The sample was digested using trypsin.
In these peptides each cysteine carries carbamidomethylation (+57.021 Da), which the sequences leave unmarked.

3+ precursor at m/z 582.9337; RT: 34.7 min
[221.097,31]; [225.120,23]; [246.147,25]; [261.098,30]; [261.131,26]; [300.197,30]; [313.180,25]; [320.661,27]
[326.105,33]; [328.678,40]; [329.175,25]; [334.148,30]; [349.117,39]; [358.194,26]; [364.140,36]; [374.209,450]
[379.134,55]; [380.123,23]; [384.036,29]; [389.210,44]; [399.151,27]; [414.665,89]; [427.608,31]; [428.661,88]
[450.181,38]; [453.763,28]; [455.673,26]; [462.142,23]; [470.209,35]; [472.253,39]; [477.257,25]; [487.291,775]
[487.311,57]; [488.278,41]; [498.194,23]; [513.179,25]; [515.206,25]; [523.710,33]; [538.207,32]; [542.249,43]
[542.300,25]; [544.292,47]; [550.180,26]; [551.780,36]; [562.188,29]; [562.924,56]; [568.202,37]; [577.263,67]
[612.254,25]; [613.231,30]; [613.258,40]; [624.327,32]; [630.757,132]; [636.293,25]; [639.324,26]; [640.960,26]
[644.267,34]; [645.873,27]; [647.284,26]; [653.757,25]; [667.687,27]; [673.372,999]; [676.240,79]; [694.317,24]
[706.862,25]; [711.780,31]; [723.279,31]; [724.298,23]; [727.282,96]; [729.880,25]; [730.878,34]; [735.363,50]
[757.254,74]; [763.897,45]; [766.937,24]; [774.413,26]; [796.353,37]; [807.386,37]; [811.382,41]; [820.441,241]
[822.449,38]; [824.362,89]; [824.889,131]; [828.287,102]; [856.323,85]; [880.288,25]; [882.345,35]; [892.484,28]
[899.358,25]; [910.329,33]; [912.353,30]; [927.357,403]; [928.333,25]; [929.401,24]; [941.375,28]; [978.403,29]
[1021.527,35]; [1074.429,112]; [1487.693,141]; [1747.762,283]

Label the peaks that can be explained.
374.21 -> y3 +QAR | 487.29 -> y4 +I | 673.37 -> y5 +W | 820.44 -> y6 +F | 1487.69 -> y12 | 824.36 -> y13++ +C | 612.25 -> b5 | 727.28 -> b6 +D | 364.14 -> b6++ | 856.32 -> b7 +E | 428.66 -> b7++ | 927.36 -> b8 +A | 1074.43 -> b9 +F | 630.76 -> b10++ +W | 328.68 -> y5-NH3++ | 910.33 -> b8-NH3 | 455.67 -> b8-NH3++ | 899.36 -> a8 | 577.26 -> p-NH3+++

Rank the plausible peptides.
{"VCTHNDEAFWIQAR": 0.99}

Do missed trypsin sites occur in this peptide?
No.